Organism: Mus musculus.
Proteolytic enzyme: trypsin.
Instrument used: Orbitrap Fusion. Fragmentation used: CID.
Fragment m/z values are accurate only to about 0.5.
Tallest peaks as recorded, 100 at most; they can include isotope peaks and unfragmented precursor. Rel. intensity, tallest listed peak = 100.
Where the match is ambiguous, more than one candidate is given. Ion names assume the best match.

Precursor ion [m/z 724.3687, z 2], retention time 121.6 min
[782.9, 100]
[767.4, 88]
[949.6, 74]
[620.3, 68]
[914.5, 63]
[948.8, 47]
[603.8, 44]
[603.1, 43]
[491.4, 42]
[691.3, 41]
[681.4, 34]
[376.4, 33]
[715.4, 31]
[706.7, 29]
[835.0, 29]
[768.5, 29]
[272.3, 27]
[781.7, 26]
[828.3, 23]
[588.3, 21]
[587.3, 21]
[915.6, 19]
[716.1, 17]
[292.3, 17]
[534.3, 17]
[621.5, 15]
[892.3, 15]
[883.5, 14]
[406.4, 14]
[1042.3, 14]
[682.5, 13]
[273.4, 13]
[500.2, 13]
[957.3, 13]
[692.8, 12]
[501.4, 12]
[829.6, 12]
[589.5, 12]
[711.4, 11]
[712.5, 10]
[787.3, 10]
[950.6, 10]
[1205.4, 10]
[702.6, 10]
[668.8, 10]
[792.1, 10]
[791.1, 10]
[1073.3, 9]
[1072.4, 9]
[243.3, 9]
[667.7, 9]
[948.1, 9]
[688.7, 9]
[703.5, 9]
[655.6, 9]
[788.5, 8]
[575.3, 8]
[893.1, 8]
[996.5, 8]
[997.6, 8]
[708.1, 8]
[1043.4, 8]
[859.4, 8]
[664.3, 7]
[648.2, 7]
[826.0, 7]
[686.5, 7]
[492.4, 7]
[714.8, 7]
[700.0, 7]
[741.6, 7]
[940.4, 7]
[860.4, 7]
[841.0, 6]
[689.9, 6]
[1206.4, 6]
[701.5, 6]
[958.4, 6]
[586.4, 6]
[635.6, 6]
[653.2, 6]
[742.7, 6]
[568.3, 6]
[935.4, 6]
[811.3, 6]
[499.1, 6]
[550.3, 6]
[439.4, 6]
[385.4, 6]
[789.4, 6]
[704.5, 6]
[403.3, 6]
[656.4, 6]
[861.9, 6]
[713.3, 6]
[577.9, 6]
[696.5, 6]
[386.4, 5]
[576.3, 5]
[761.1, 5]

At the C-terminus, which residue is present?
K, lysine.

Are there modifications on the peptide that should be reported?
Yes. To report: a TMT 6/10/11-plex tag on K9.

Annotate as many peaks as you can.
y1 at 376.4; y2 at 491.4; y3 at 620.3; y4 at 767.4; y5 at 914.5; y7++ at 603.8; b4 at 534.3; b5 at 681.4; b6 at 828.3; b7 at 957.3; b8 at 1072.4; b5-NH3 at 664.3; b6-NH3 at 811.3; b7-NH3 at 940.4; prec-H2O++ at 715.4; y2 isotope at 492.4; y3 isotope at 621.5; b5 isotope at 682.5; y4 isotope at 768.5; y5 isotope at 915.6; b7 isotope at 958.4

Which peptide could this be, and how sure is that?
IEYQFFEDK(tmt) - confident, 99%

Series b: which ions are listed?
b4, b5, b6, b7 and b8.

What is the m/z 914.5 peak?
m/z: 914.5 | Ion: y5 | Description: the last 5 residues (FFEDK), charge 1+